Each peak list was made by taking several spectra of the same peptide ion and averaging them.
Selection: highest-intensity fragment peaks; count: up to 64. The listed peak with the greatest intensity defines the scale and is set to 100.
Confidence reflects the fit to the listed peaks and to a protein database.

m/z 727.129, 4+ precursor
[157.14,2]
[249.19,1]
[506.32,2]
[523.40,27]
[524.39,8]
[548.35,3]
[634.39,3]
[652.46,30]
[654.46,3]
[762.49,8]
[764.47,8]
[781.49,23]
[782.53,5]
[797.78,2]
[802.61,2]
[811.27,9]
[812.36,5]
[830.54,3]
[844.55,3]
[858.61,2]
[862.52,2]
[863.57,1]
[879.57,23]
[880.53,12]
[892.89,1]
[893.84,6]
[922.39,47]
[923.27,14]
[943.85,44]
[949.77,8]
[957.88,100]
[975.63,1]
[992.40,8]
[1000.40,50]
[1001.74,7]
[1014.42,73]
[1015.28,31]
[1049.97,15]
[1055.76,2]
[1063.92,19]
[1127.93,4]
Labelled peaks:
ion	m/z
y4	523.40
y5 +E	652.46
y7 +VQ	879.57
b4	548.35
b7 +PAN	830.54
b8 +L	943.85
b15++	893.84
b16++ +G	922.39
b17++ +A	957.88
b18++ +L	1014.42
b20++ +VQ	1127.93
y1-H2O	157.14
y4-NH3	506.32
y6-H2O	762.49
y7-NH3	862.52
b14-H2O++	811.27
b19++ or y9	1063.92
y4 M+1	524.39
y7-NH3 M+1	863.57
y7 M+1	880.53
Top candidate: EFDRPANLIERPSLFGALVQEYANR [0.90]
PTMs: none | Chemical formula: C130H201N37O39 | Monoisotopic mass: 2904.4882 Da | Matched intensity: 69%

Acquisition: The sample originates from Zea mays. Ions fragmented via HCD. Fragment m/z values are accurate only to about 0.5.